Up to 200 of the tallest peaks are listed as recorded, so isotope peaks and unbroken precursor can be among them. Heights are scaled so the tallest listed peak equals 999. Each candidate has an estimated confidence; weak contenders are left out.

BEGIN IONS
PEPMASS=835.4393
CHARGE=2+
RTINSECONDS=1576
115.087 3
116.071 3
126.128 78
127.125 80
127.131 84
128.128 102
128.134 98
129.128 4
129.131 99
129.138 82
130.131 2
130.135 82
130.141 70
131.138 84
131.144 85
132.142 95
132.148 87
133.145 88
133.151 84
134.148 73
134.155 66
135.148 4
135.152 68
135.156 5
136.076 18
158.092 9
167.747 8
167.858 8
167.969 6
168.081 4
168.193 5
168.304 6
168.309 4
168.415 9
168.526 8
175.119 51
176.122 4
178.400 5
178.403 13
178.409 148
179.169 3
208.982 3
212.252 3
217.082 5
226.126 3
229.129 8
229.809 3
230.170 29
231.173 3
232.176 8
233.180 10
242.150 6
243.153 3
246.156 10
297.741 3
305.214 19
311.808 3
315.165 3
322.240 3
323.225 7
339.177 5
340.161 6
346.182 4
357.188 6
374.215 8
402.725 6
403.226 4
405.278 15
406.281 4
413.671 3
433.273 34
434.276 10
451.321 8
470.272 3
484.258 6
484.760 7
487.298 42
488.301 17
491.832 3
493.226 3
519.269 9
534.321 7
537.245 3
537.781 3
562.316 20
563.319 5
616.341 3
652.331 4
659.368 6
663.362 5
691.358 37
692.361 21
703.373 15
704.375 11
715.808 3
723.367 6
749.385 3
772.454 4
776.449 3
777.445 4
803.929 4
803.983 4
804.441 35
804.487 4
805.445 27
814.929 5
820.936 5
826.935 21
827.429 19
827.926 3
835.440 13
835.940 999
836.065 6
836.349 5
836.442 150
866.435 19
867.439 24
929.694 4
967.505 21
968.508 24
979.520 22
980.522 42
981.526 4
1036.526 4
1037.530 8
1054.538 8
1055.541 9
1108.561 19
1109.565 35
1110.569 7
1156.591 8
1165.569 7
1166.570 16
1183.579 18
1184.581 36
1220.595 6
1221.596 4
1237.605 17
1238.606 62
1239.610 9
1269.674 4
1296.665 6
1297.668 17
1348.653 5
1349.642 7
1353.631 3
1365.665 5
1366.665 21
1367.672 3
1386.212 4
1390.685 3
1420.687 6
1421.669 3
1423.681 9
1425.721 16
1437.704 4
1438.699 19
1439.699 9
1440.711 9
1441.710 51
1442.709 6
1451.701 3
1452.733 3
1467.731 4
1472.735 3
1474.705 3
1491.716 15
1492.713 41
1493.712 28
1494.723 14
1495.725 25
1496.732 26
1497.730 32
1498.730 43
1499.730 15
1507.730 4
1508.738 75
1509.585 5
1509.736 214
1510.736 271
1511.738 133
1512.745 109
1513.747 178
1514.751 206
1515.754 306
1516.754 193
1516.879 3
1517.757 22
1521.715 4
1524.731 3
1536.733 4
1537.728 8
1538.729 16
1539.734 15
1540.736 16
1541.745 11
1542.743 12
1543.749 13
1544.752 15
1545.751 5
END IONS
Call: (tmtpro)-QEELYSELQAR
Match probability: 0.99
Runners-up: none close
Molecular formula: C66[13C]7H117N17[15N]2O25; Mass error: -0.2 ppm; Matched intensity: 34%; Bonds covered: 10 of 10; Source protein: Plectin (PLEC, Q15149); Position in protein: 3358-3368; Neutral mass: 1668.864 Da
Annotation: [(175.12, "y1+"), (246.16, "y2+"), (374.22, "y3+"), (487.30, "y4+"), (616.34, "y5+"), (703.37, "y6+"), (866.44, "y7+"), (979.52, "y8+"), (1108.56, "y9+"), (1237.61, "y10+"), (433.27, "b1+"), (562.32, "b2+"), (691.36, "b3+"), (804.44, "b4+"), (967.51, "b5+"), (1054.54, "b6+"), (1183.58, "b7+"), (1296.67, "b8+"), (158.09, "y1-NH3+"), (229.13, "y2-NH3+"), (357.19, "y3-NH3+"), (470.27, "y4-NH3+"), (1036.53, "b6-H2O+"), (1165.57, "b7-H2O+"), (405.28, "a1+"), (534.32, "a2+"), (663.36, "a3+"), (776.45, "a4+"), (835.44, "precursor++"), (136.08, "imm. Y"), (305.21, "whole tag"), (126.13, "reporter ion"), (127.13, "reporter ion"), (127.13, "reporter ion"), (128.13, "reporter ion"), (128.13, "reporter ion"), (129.13, "reporter ion"), (129.13, "reporter ion"), (129.14, "reporter ion"), (130.13, "reporter ion"), (130.14, "reporter ion"), (130.14, "reporter ion"), (131.14, "reporter ion"), (131.14, "reporter ion"), (132.14, "reporter ion"), (132.15, "reporter ion"), (133.15, "reporter ion"), (133.15, "reporter ion"), (134.15, "reporter ion"), (134.16, "reporter ion"), (135.15, "reporter ion"), (135.15, "reporter ion"), (135.16, "reporter ion"), (176.12, "y1+ isotope"), (406.28, "a1+ isotope"), (434.28, "b1+ isotope"), (488.30, "y4+ isotope"), (563.32, "b2+ isotope"), (692.36, "b3+ isotope"), (704.38, "y6+ isotope"), (805.45, "b4+ isotope"), (968.51, "b5+ isotope"), (1055.54, "b6+ isotope")]

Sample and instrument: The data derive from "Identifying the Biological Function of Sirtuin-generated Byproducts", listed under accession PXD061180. Taxonomy: Homo sapiens. The digest was prepared with trypsin. The peptide ions were fragmented by HCD; the mass spectrometer was Orbitrap Fusion Lumos.